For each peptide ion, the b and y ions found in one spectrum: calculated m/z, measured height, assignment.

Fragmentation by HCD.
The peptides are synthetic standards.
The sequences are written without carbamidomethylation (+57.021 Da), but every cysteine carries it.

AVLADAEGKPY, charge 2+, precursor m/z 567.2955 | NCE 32
171.113/0.990 (b2)
182.081/0.190 (y1)
279.134/1.000 (y2)
284.197/0.620 (b3)
355.234/0.080 (b4)
407.229/0.100 (y3)
464.250/0.270 (y4)
470.261/0.060 (b5)
476.759/0.060 (b10^2)
482.243/0.080 (y9^2)
541.298/0.030 (b6)
593.293/0.190 (y5)
664.330/0.240 (y6)
670.341/0.030 (b7)
727.362/0.020 (b8)
779.357/0.540 (y7)
850.394/0.530 (y8)
963.478/0.280 (y9)

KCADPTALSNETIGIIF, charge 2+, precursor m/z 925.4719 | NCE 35
166.086/0.240 (y1)
279.170/1.000 (y2)
289.133/0.090 (b2)
360.170/0.110 (b3)
429.213/0.120 (b8^2)
472.729/0.100 (b9^2)
475.197/0.860 (b4)
529.750/0.070 (b10^2)
572.250/0.040 (b5)
594.272/0.460 (b11^2)
644.796/0.500 (b12^2)
673.297/0.320 (b6)
701.338/0.100 (b13^2)
729.848/0.580 (b14^2)
744.334/0.580 (b7)
786.390/0.140 (b15^2)
857.419/0.820 (b8)
944.451/0.290 (b9)
1058.494/0.130 (b10)
1187.536/0.170 (b11)
1288.584/0.250 (b12)
1401.668/0.050 (b13)
1458.689/0.230 (b14)

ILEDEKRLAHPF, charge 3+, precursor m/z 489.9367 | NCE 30
166.086/0.080 (y1)
227.175/0.140 (b2)
263.139/1.000 (y2)
400.198/0.040 (y3)
434.761/0.060 (y7^2)
471.245/0.010 (b4)
499.287/0.090 (b8^2)
556.796/0.120 (y9^2)
603.336/0.150 (b10^2)
621.317/0.780 (y10^2)
677.859/0.750 (y11^2)

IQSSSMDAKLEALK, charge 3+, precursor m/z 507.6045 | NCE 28
147.113/0.080 (y1)
242.150/0.170 (b2)
260.197/0.020 (y2)
329.182/0.010 (b3)
331.234/0.030 (y3)
386.750/0.070 (y7^2)
444.263/0.020 (y8^2)
460.277/0.020 (y4)
509.784/0.040 (y9^2)
553.300/0.090 (y10^2)
573.361/0.050 (y5)
596.816/0.110 (y11^2)
640.332/1.000 (y12^2)
687.850/0.010 (b13^2)
701.456/0.030 (y6)
704.361/0.270 (y13^2)
772.493/0.040 (y7)
887.520/0.060 (y8)
1018.560/0.030 (y9)
1105.592/0.030 (y10)

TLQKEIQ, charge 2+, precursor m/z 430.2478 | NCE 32
147.076/1.000 (y1)
215.139/0.270 (b2)
260.160/0.220 (y2)
471.293/0.120 (b4)
517.298/0.390 (y4)
600.335/0.490 (b5)
645.357/0.320 (y5)

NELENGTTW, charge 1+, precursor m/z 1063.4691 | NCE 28
205.097/0.120 (y1)
244.093/0.920 (b2)
306.145/0.410 (y2)
357.177/1.000 (b3)
464.214/0.080 (y4)
486.219/0.590 (b4)
578.257/0.250 (y5)
600.262/0.210 (b5)
657.284/0.390 (b6)
707.299/0.150 (y6)
758.332/0.220 (b7)
820.384/0.130 (y7)
859.379/0.100 (b8)

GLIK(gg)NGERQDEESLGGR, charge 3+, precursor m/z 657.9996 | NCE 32
171.113/0.100 (b2)
175.119/0.030 (y1)
284.197/0.030 (b3)
289.162/0.040 (y3)
402.246/0.030 (y4)
489.278/0.100 (y5)
526.335/0.030 (b4)
573.779/0.050 (y10^2)
618.321/0.080 (y6)
638.300/0.040 (y11^2)
666.811/0.240 (y12^2)
723.832/0.830 (y13^2)
747.363/0.110 (y7)
844.901/1.000 (y14^2)
862.390/0.060 (y8)
901.443/0.510 (y15^2)
990.449/0.020 (y9)

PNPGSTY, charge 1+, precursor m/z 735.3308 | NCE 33
182.081/0.020 (y1)
212.103/0.200 (b2)
283.129/0.040 (y2)
366.177/0.040 (b4)
370.161/0.030 (y3)
453.209/0.040 (b5)
524.235/1.000 (y5)
554.257/0.030 (b6)
638.278/0.040 (y6)

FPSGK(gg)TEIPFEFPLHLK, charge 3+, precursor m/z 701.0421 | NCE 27
147.113/0.050 (y1)
245.128/0.180 (b2)
260.197/0.040 (y2)
304.200/0.020 (y5^2)
332.160/0.010 (b3)
377.734/0.020 (y6^2)
397.256/0.050 (y3)
431.209/0.040 (b7^2)
442.255/0.010 (y7^2)
487.751/0.140 (b8^2)
510.340/0.030 (y4)
515.790/0.020 (y8^2)
536.277/0.090 (b9^2)
564.316/1.000 (y9^2)
607.393/0.360 (y5)
609.811/0.050 (b10^2)
620.858/0.040 (y10^2)
631.320/0.050 (b5)
674.333/0.070 (b11^2)
732.367/0.040 (b6)
747.867/0.020 (b12^2)
754.461/0.270 (y6)
861.410/0.220 (b7)
883.504/0.320 (y7)
885.483/0.050 (y14^2)
921.465/0.030 (b15^2)
928.999/0.080 (y15^2)
974.494/0.540 (b8)
977.525/0.050 (y16^2)
978.007/0.060 (b16^2)
1030.572/0.230 (y8)
1127.625/0.550 (y9)
1218.615/0.020 (b10)
1240.709/0.020 (y10)

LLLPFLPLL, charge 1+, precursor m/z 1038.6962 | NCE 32
227.175/0.480 (b2)
245.186/0.140 (y2)
340.259/0.200 (b3)
342.239/1.000 (y3)
437.312/0.130 (b4)
455.323/0.200 (y4)
584.381/0.630 (b5)
697.465/0.060 (b6)
699.444/0.080 (y6)
794.517/0.010 (b7)
812.528/0.030 (y7)

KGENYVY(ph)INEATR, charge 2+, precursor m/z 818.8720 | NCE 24
175.119/0.140 (y1)
186.124/0.070 (b2)
276.167/0.100 (y2)
315.166/0.320 (b3)
347.204/0.430 (y3)
429.209/0.110 (b4)
590.289/0.300 (y5)
592.273/0.340 (b5)
691.341/0.410 (b6)
703.373/0.240 (y6)
754.825/0.260 (y12^2)
934.371/0.120 (b7)
946.403/1.000 (y7)
1045.471/0.940 (y8)
1047.455/0.130 (b8)
1161.498/0.100 (b9)
1208.535/0.560 (y9)
1290.540/0.240 (b10)
1322.578/0.320 (y10)
1508.642/0.300 (y12)

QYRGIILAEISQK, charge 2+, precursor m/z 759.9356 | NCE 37
147.113/0.424 (y1)
362.203/0.337 (y3)
448.230/0.076 (b3)
458.274/0.087 (b8^2)
475.287/0.076 (y4)
618.336/0.087 (b5)
731.420/0.272 (b6)
844.504/0.174 (b7)
915.541/0.326 (b8)
1044.584/1.000 (b9)
1157.668/0.109 (b10)
1244.700/0.087 (b11)